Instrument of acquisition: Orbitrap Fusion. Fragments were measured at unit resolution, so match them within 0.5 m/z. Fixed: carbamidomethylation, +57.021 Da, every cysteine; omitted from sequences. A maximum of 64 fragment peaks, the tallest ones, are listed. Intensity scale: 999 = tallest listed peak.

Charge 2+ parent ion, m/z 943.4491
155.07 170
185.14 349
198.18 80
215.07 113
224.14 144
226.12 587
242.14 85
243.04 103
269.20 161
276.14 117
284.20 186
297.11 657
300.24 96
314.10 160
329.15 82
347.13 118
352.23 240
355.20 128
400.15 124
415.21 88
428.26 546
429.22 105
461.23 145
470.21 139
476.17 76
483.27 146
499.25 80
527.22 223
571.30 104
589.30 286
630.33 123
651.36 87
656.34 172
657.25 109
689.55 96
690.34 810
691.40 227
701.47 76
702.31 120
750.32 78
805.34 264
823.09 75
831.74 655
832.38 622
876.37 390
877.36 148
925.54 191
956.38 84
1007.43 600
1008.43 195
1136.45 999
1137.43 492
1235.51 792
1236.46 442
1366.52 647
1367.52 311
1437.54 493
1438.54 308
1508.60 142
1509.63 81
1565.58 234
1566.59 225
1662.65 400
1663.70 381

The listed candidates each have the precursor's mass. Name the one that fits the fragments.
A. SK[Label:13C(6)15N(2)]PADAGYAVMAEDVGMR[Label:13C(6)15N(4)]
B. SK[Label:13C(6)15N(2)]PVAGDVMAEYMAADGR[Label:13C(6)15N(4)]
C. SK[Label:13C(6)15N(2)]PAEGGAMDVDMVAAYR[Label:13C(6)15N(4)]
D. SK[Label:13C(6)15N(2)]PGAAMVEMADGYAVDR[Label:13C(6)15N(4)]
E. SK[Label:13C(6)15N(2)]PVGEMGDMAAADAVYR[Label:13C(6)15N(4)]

Choose D, SK[Label:13C(6)15N(2)]PGAAMVEMADGYAVDR[Label:13C(6)15N(4)].

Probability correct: 99%
Assignments:
  185.14 y1
  224.14 b2
  300.24 y2
  470.21 y4
  651.36 b7
  690.34 y6
  691.40 y6 isotope
  750.32 b8
  805.34 y7
  823.09 y16-H2O^2
  831.74 y16^2
  876.37 y8
  877.36 y8 isotope
  1007.43 y9
  1008.43 y9 isotope
  1136.45 y10
  1137.43 y10 isotope
  1235.51 y11
  1236.46 y11 isotope
  1366.52 y12
  1367.52 y12 isotope
  1437.54 y13
  1438.54 y13 isotope
  1508.60 y14
  1509.63 y14 isotope
  1565.58 y15
  1566.59 y15 isotope
  1662.65 y16
  1663.70 y16 isotope